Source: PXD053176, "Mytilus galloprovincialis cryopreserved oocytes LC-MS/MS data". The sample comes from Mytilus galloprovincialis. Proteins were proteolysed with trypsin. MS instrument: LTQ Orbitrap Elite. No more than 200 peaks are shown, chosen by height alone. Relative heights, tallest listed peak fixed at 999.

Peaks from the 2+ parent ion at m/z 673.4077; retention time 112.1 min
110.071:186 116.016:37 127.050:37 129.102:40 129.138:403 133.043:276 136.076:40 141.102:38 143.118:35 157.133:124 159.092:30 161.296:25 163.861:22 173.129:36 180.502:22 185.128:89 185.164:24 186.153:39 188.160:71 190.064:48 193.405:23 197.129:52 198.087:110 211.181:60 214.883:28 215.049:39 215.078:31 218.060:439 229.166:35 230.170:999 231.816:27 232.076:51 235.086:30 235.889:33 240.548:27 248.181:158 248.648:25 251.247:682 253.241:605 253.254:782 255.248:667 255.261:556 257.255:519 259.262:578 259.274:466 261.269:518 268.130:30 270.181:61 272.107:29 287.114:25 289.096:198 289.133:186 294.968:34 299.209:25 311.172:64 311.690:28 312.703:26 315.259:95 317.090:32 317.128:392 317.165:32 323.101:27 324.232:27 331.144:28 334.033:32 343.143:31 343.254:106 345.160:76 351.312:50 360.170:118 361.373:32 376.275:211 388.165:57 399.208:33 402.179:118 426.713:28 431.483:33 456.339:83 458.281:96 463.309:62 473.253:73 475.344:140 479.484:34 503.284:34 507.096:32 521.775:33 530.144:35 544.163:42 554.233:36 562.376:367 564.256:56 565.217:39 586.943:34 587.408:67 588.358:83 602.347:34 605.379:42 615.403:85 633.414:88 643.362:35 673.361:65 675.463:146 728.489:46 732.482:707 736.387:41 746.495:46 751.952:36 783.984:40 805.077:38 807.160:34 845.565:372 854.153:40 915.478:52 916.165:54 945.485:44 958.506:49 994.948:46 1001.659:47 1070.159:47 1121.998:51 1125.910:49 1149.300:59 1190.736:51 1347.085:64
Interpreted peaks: 129.138: reporter ion, 133.043: immonium C(cam), 157.133: a_2, 185.128: b_2, 230.170: cleaved tag, 317.165: a_3, 345.160: b_3, 402.179: b_4, 475.344: y_2, 562.376: y_3, 675.463: y_4, 732.482: y_5, 845.565: y_6, 1001.659: y_8
Peptide call: LAC[Carbamidomethyl]GVIGISK[TMT6plex]V (0.99)
PTMs: carbamidomethylation on C3 and a TMT 6/10/11-plex tag on K10
Elemental formula: C57[13C]4H109N14[15N]O16S
Intensity explained: 26%
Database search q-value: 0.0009
Observed mass: 1344.801 Da
Residues the ladder does not order: L1-A2, K10-V11